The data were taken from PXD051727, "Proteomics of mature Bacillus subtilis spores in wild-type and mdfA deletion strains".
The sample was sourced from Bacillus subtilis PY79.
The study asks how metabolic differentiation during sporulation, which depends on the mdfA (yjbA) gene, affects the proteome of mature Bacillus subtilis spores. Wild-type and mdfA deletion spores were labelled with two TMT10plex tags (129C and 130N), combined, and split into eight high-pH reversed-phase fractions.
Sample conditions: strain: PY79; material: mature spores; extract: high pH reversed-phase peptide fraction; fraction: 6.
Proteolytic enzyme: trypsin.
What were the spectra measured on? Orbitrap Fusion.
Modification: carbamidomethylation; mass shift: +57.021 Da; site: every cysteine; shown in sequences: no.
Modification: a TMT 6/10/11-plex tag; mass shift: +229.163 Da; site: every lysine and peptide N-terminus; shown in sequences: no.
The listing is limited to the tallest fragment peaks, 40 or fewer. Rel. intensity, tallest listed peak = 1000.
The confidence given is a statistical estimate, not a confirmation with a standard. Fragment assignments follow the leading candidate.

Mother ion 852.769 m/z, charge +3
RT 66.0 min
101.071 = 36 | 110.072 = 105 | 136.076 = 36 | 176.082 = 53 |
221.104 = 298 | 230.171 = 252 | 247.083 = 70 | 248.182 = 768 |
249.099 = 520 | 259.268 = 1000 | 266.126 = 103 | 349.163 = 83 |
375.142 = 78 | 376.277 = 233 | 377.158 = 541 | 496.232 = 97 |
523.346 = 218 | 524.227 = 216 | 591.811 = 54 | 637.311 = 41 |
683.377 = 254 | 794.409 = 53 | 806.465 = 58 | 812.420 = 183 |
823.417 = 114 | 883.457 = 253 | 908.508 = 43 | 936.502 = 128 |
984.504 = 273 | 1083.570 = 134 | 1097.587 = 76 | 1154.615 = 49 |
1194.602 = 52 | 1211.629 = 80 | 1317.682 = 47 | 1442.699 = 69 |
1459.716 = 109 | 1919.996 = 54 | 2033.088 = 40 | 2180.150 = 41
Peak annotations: 376.277 [y1]; 523.346 [y2]; 683.377 [y3]; 812.420 [y4]; 883.457 [y5]; 984.504 [y6]; 1097.587 [y7]; 1211.629 [y8]; 591.811 [b8^2]; 1459.716 [b10]; 794.409 [y4-18]; 1194.602 [y8-17]; 1442.699 [b10-17]; 101.071 [immonium Q]; 110.072 [immonium H]; 136.076 [immonium Y]; 230.171 [tag ion]
Putative peptide: QHQFITSQ(-nh3)YNITAECFK (confidence 0.25); alternatively Q(-nh3)HQFITSQYNITAECFK (confidence 0.25); alternatively QHQ(-nh3)FITSQYNITAECFK (confidence 0.25)
The fragments leave the site open.